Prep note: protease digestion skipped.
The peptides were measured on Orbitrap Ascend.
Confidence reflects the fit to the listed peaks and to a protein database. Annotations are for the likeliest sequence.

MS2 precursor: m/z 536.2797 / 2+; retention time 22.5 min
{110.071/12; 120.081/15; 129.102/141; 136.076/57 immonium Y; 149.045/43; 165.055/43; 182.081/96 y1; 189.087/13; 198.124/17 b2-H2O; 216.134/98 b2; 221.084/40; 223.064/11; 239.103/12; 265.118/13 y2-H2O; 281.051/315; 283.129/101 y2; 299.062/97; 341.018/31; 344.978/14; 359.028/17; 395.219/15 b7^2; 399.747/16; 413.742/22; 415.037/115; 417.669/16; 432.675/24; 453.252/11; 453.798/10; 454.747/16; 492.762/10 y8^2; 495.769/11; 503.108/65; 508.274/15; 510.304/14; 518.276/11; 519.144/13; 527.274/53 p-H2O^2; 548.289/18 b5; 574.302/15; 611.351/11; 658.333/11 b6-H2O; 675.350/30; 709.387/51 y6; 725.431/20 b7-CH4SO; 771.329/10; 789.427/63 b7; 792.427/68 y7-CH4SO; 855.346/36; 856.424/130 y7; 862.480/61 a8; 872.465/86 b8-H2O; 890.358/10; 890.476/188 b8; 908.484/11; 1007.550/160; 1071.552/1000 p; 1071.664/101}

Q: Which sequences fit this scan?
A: SKM(+15.99)GKQLTY
Posterior probability: 99%
Competing matches: none in contention